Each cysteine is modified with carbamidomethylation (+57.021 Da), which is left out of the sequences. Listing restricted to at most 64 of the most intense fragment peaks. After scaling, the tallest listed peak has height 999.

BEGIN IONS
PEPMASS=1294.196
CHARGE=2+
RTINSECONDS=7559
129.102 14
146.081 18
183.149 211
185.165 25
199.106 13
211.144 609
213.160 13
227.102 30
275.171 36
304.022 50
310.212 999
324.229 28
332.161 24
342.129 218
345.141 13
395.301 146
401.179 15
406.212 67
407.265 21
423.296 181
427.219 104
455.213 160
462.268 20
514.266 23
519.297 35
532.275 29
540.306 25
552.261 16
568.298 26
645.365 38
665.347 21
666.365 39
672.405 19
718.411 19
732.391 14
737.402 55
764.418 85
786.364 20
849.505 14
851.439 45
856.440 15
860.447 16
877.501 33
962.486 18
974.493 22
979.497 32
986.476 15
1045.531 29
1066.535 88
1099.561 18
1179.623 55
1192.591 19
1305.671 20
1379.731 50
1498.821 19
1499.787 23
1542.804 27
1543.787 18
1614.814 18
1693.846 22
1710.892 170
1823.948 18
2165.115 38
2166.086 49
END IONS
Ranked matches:
#1 PIVIPEDIPAYSLLSQNAFIMGAK [high]
PTMs: none; Molecular formula: C120H191N27O34S; Monoisotopic mass: 2586.3767 Da; Intensity explained: 83%; Cleavages seen: 16 of 23; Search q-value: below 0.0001; Protein: Homoserine O-acetyltransferase (metAA, A0AAI8MLH4); Position in protein: 2-25; Taxon: Helicobacter cinaedi; Observed mass: 2586.377 Da; Order taken from the database: P1-I2, P5-D7, P9-A10, S12-L13, G22-K24
Fragment assignments: y_3 (275.17), y_4 (406.21), y_5 (519.30), y_6 (666.37), y_7 (737.40), y_8 (851.44), y_9 (979.50), y_10 (1066.54), y_11 (1179.62), y_13 (1379.73), y_14 (1542.80), y_16 (1710.89), y_20 (2165.12), b_2 (211.14), b_3 (310.21), b_4 (423.30), b_7 (764.42), b_8 (877.50), y_1-18 (129.10), y_9-17 (962.49), y_16-17 (1693.85), a_2 (183.15), a_4 (395.30), a_8 (849.51), int(IV-28) (185.17), int(PE-28) (199.11), int(IV) (213.16), int(PE) (227.10), int(PAY) (332.16), int(PED) (342.13), int(SQNA) (401.18), int(IPED) (455.21), int(PAYSL) (532.28), int(PAYSLL) (645.37)

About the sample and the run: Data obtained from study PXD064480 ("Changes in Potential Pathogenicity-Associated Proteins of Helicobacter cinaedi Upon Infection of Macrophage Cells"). Species sampled: Helicobacter cinaedi CCUG 18818 = ATCC BAA-847. Sample conditions: strain: ATCC BAA-847. Digest: trypsin. Tandem mass spectra were obtained on Q Exactive HF.